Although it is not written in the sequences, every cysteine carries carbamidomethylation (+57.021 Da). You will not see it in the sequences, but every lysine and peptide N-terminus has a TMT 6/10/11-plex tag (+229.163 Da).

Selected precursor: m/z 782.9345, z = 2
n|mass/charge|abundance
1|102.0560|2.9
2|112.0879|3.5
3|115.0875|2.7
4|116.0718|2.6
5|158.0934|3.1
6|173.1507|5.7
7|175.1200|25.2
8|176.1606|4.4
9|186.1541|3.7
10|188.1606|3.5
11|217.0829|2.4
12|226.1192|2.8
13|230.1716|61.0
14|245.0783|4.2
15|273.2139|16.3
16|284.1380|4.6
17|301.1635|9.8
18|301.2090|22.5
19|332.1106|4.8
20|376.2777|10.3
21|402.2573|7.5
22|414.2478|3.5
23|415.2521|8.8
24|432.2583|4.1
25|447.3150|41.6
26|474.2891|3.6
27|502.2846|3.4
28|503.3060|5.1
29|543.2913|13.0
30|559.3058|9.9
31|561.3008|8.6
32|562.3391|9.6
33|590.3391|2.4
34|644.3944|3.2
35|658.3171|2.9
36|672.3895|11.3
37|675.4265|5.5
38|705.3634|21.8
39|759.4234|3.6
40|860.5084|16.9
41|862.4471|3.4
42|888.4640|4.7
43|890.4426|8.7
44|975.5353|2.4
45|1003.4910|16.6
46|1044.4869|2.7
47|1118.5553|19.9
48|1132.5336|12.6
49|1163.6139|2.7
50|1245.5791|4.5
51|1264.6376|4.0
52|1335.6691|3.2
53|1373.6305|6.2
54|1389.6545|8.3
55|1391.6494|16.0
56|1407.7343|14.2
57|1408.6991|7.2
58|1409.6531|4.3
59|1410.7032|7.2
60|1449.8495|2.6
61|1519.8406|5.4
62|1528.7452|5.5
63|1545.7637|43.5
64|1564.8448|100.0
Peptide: ATTSDGQLDAK (firm, 99%)
Elemental formula: C60[13C]8H115N15[15N]2O24; Intensity explained: 37%; Bonds covered: 9 of 10; Order not fixed by the main ion series: G6-Q7
Fragment annotation: y1 +K = 376.2777, y2 +A = 447.3150, y3 +D = 562.3391, y4 +L = 675.4265, y6 +GQ = 860.5084, y7 +D = 975.5353, y9 +TS = 1163.6139, b1 +A = 301.2090, b2 +T = 402.2573, b3 +T = 503.3060, b4 +S = 590.3391, b5 +D = 705.3634, b7 +GQ = 890.4426, b9 +LD = 1118.5553, a1 = 273.2139, a7 = 862.4471, cleaved tag = 230.1716

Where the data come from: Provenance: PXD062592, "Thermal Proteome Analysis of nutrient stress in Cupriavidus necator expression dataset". The sample comes from Cupriavidus necator H16. Recorded for this sample: strain: H16; material: cells. Protein cleavage by trypsin. Acquired on Q Exactive. Fragments with a clear isotope pattern were recalculated as singly charged ions.